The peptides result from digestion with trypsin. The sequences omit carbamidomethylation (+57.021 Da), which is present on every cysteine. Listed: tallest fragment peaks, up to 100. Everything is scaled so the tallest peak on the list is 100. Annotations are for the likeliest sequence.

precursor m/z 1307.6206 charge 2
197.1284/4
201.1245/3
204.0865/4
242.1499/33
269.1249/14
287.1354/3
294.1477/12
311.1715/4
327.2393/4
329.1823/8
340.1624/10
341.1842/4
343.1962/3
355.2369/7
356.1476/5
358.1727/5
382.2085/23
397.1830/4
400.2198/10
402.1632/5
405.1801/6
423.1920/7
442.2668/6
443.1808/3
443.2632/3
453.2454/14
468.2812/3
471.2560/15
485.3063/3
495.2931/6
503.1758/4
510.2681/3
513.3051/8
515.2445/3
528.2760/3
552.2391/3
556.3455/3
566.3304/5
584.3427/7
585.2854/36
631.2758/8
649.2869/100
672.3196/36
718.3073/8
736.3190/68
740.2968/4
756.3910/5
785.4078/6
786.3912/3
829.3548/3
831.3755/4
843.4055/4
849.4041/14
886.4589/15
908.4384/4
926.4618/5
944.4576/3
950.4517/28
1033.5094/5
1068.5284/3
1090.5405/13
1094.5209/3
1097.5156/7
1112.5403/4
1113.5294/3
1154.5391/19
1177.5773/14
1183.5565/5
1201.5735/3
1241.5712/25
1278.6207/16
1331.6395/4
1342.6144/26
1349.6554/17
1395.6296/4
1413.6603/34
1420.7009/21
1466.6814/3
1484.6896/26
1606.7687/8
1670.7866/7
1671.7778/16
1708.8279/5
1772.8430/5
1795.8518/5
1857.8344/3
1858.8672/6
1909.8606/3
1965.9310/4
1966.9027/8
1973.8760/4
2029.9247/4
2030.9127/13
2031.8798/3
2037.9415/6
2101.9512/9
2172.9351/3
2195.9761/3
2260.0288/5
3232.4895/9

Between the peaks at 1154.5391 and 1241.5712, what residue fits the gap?
That is a gap of 87.0321, so it matches serine (S) (residue mass 87.0320).

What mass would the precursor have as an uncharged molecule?
Multiplying (m/z − 1.00728) by 2 gives a neutral mass of 2613.227 Da.

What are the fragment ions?
m/z 294.15: y2 +M(ox)K
m/z 423.19: y3 +E
m/z 552.24: y4 +E
m/z 649.29: y5 +P
m/z 736.32: y6 +S
m/z 849.40: y7 +L
m/z 950.45: y8 +T
m/z 1097.52: y9 +F
m/z 1154.54: y10 +G
m/z 1241.57: y11 +S
m/z 1342.61: y12 +T
m/z 1413.66: y13 +A
m/z 1484.69: y14 +A
m/z 1670.79: y15 +W
m/z 1858.87: y17 +ST
m/z 1973.88: y18 +D
m/z 2030.91: y19 +G
m/z 2101.95: y20 +A
m/z 2172.94: y21 +A
m/z 2260.03: y22 +S
m/z 242.15: b3 +GAI
m/z 355.24: b4 +I
m/z 442.27: b5 +S
m/z 513.31: b6 +A
m/z 584.34: b7 +A
m/z 756.39: b9 +GD
m/z 843.41: b10 +S
m/z 944.46: b11 +T
m/z 1201.57: b13 +WA
m/z 1965.93: b21
m/z 405.18: y3-H2O
m/z 585.29: y5-CH4SO
m/z 631.28: y5-H2O
m/z 672.32: y6-CH4SO
m/z 718.31: y6-H2O
m/z 785.41: y7-CH4SO
m/z 831.38: y7-H2O
m/z 886.46: y8-CH4SO
m/z 1090.54: y10-CH4SO
m/z 1177.58: y11-CH4SO
m/z 1278.62: y12-CH4SO
m/z 1349.66: y13-CH4SO
m/z 1395.63: y13-H2O
m/z 1420.70: y14-CH4SO
m/z 1466.68: y14-H2O
m/z 1606.77: y15-CH4SO
m/z 1966.90: y19-CH4SO
m/z 2037.94: y20-CH4SO
m/z 495.29: b6-H2O
m/z 566.33: b7-H2O
m/z 926.46: b11-H2O
m/z 1112.54: b12-H2O
m/z 1183.56: b13-H2O
m/z 327.24: a4
m/z 485.31: a6
m/z 556.35: a7
m/z 201.12: internal IS
m/z 287.14: internal SAAG
m/z 343.20: internal ISAA
m/z 356.15: internal PEE
m/z 443.18: internal SPEE

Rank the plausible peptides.
* GAIISAAGDSTWAATSGFTLSPEEM(ox)K: almost certain